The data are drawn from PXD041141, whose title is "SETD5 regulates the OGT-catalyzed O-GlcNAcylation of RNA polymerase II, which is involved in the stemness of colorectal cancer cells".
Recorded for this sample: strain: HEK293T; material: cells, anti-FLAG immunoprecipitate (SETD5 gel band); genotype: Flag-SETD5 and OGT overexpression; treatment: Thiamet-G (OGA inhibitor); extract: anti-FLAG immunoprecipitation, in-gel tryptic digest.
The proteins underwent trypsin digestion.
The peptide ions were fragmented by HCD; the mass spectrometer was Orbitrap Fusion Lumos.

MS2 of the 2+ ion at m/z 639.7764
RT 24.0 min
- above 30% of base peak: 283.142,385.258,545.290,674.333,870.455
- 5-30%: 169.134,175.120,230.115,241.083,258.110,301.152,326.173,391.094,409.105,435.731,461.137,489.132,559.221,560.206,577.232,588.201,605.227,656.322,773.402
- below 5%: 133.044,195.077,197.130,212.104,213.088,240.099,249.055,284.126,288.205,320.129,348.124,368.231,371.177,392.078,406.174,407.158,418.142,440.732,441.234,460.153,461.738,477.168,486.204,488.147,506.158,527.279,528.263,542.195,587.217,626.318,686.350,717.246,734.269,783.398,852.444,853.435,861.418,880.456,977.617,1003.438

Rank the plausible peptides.
QEC[Trioxidation]PVEC[Carbamidomethyl]PLR (very likely)

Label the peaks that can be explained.
545.290 → y4
870.455 → y7
674.333 → y5
385.258 → y3
577.232 → a5
175.120 → y1
409.105 → b3
773.402 → y6
169.134 → internal-PV-CO
489.132 → b4-NH3
391.094 → b3-H2O
258.110 → b2
656.322 → y5-H2O
435.731 → y7 2+
241.083 → b2-NH3
588.201 → b5-NH3
605.227 → b5
326.173 → internal-PVE
230.115 → a2
368.231 → y3-NH3
528.263 → y4-NH3
488.147 → b4-H2O
587.217 → b5-H2O
852.444 → y7-H2O
240.099 → b2-H2O
853.435 → y7-NH3
197.130 → internal-PV
506.158 → b4
288.205 → y2
734.269 → b6
392.078 → b3-NH3
1003.438 → y8-H2O
477.168 → internal-EC[Trioxidation]PV
371.177 → internal-C[Carbamidomethyl]PL
486.204 → internal-PVEC[Carbamidomethyl]
527.279 → y4-H2O
348.124 → internal-C[Trioxidation]PV
717.246 → b6-NH3
133.044 → C(cam) immonium
249.055 → internal-C[Trioxidation]P

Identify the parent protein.
Histone-lysine N-methyltransferase SETD5 (SETD5, Q9C0A6), residues 715 to 724.

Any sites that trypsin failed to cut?
Count: 0.